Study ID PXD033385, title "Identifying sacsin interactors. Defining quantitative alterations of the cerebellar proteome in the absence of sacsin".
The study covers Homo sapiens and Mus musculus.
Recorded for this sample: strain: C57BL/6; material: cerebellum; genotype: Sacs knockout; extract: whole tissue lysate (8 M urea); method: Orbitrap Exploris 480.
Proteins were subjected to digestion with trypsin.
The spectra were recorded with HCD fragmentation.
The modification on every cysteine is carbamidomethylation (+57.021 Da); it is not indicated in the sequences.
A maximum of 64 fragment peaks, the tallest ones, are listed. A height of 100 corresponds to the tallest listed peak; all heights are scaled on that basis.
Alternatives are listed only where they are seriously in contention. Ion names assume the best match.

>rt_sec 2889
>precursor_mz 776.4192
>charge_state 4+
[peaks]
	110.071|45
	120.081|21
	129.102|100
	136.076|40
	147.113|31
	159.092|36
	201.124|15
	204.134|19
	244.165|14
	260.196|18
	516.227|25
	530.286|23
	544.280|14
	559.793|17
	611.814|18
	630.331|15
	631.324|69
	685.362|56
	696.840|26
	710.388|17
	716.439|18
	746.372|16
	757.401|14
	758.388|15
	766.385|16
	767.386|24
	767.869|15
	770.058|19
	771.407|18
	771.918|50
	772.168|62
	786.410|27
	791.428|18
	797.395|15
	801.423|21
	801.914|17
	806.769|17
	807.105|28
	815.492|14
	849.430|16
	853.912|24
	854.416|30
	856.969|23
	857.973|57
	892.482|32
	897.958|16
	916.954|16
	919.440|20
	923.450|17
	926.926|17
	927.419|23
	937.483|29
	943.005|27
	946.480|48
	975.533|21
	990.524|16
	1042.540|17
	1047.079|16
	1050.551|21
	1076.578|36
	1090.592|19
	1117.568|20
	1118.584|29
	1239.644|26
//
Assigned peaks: 685.36 -> y6, 786.41 -> y7, 771.41 -> y22 3+, 791.43 -> b7, 975.53 -> b9, 801.42 -> b15 2+, 857.97 -> b16 2+, 990.52 -> b19 2+, 1047.08 -> b20 2+, 1090.59 -> b21 2+, 806.77 -> b23 3+, 757.40 -> b14-NH3 2+, 771.92 -> p-H2O 4+, 772.17 -> p-NH3 4+, 110.07 -> imm. H, 807.11 -> b23 3+ 13C
Top hit: AHRPTLDALREQAAALPPALSHTPEVQGR
Reliability: 90%
Modifications: none
Calculated monoisotopic mass: 3101.6483 Da
Precursor mass error: -0.2 ppm
Bond coverage: 9 of 28
Protein's organism: Mus musculus
Neutral mass: 3101.648 Da
Residues whose order the peaks leave open: A1-D7, A8-L9, R10-A15, P17-A19, P24-R29